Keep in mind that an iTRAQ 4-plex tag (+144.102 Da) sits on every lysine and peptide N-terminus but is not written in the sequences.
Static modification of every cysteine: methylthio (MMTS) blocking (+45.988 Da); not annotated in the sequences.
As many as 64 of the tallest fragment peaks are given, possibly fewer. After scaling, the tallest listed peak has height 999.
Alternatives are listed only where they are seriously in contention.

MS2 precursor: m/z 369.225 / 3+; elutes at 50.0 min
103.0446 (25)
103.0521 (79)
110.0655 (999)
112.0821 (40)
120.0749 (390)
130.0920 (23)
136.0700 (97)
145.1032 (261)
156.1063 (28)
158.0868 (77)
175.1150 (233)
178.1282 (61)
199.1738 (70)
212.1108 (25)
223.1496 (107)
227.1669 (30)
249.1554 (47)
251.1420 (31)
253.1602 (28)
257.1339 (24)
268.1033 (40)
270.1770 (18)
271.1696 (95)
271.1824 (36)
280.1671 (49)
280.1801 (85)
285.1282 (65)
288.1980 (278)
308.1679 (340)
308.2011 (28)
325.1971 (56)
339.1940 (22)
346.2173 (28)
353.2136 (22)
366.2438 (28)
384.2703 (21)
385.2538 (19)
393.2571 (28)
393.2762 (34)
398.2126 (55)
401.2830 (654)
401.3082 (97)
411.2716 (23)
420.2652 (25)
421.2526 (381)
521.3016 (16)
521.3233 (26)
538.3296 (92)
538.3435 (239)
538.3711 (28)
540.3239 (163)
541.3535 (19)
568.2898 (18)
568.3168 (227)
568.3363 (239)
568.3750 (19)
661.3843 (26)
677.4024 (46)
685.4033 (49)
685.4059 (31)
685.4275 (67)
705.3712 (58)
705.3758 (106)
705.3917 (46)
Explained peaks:
* 175.1150 = y1+
* 271.1696 = y2-NH3+
* 280.1801 = a1+
* 288.1980 = y2+
* 308.1679 = b1+
* 393.2571 = a2+
* 398.2126 = int(IFH)
* 401.2830 = y3+
* 421.2526 = b2+
* 521.3233 = y4-NH3+
* 538.3435 = y4+
* 540.3239 = a3+
* 568.3168 = b3+
* 685.4059 = y5+
* 705.3917 = b4+
Proposed peptides:
  YIFHILR	very strong, 99%
Share of listed intensity explained: 43%
Neutral mass: 1104.653 Da

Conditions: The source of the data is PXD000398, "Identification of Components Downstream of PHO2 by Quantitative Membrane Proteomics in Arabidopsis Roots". Species sampled: Arabidopsis thaliana. Sample conditions: material: root; fraction: SCX fraction 48. enzyme=trypsin. Data were collected on TripleTOF 5600.